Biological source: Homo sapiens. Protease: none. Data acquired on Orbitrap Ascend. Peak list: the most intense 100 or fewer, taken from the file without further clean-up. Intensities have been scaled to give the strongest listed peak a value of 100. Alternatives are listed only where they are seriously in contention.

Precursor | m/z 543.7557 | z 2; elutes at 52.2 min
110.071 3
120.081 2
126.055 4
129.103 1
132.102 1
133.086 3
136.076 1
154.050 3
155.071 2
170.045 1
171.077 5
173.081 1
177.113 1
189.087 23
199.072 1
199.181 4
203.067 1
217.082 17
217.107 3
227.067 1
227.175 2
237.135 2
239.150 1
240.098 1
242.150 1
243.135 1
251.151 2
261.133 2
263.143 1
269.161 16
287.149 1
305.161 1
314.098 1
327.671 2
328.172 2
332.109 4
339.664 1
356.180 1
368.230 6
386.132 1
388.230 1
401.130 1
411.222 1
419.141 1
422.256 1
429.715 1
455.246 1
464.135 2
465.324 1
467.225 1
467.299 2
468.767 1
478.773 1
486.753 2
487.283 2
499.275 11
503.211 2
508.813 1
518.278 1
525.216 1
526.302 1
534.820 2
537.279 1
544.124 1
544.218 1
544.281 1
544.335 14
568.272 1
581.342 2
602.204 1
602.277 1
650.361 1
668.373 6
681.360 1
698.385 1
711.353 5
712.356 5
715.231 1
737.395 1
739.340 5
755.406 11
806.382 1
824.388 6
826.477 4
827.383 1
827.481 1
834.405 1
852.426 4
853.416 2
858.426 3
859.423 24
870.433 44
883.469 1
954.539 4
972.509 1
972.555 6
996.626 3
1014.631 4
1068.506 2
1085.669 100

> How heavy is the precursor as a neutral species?
1085.497 Da, obtained as 2 × (m/z − 1.00728).

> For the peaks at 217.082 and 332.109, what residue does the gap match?
The separation is 115.027, consistent with aspartate (D) at residue mass 115.027.

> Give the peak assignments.
immonium H: 110.071
y1+: 132.102
a2+: 189.087
b2-H2O+: 199.072
b2+: 217.082
y2-H2O+: 251.151
y2+: 269.161
b3-H2O+: 314.098
b3+: 332.109
y3+: 368.230
b4-H2O+: 401.130
b4+: 419.141
y4+: 467.299
y5+: 581.342
b6-H2O+: 602.204
y6-H2O+: 650.361
y6+: 668.373
y7-H2O+: 737.395
y7+: 755.406
y8-H2O+: 852.426
y8+: 870.433

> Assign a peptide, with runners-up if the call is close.
SEDSSNVVHL [firm]

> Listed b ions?
b2, b3 and b4.

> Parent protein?
Integrin beta-2 (ITGB2, P05107), residues 346 to 355.

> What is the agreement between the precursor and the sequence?
Calculated m/z 543.7567 implies an error of -1.9 ppm.

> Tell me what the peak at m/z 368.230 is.
m/z 368.230 represents y3+, namely the last 3 residues (VHL), charge 1+.